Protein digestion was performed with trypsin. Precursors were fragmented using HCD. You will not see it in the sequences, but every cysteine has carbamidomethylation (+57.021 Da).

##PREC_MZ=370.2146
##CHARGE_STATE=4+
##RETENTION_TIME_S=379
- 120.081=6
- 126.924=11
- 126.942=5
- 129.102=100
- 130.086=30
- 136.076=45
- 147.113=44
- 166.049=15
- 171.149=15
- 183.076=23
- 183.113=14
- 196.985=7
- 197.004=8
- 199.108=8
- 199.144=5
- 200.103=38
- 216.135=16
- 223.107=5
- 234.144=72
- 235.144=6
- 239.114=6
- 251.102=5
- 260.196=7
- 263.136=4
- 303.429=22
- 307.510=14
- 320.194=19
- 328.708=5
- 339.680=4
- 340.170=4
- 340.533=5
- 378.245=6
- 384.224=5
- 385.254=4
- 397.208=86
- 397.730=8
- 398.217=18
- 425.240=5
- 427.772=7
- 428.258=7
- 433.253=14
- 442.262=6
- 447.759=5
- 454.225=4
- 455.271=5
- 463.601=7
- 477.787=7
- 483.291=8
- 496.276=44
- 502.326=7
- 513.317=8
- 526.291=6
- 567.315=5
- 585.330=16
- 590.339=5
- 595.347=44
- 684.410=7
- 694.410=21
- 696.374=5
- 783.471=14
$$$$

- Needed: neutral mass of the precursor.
  In daltons, 1476.829, from (m/z − 1.00728) × 4.

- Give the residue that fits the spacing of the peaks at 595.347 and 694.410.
  Between the peaks lies a gap of 99.063, matching valine (V), for which the residue mass is 99.068.

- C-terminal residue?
  Lysine (K)

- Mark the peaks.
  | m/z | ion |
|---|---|
| 129.102 | y1-H2O |
| 397.208 | y3 |
| 234.144 | y2 |
| 136.076 | imm Y |
| 496.276 | y4 |
| 595.347 | y5 |
| 147.113 | y1 |
| 200.103 | b2 |
| 130.086 | y1-NH3 |
| 183.076 | b2-NH3 |
| 694.410 | y6 |
| 216.135 | y2-H2O |
| 171.149 | internal VV-CO |
| 199.108 | y3++ |
| 526.291 | y9++ |
| 223.107 | internal YS-CO |
| 199.144 | internal VV |
| 251.102 | internal YS |
| 590.339 | y10++ |
| 263.136 | b5-NH3++ |

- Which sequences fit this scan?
  AQVKDNKVVVYSK - 0.99

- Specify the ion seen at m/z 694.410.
  m/z 694.410, ion y6, the last 6 residues (VVVYSK), charge 1+.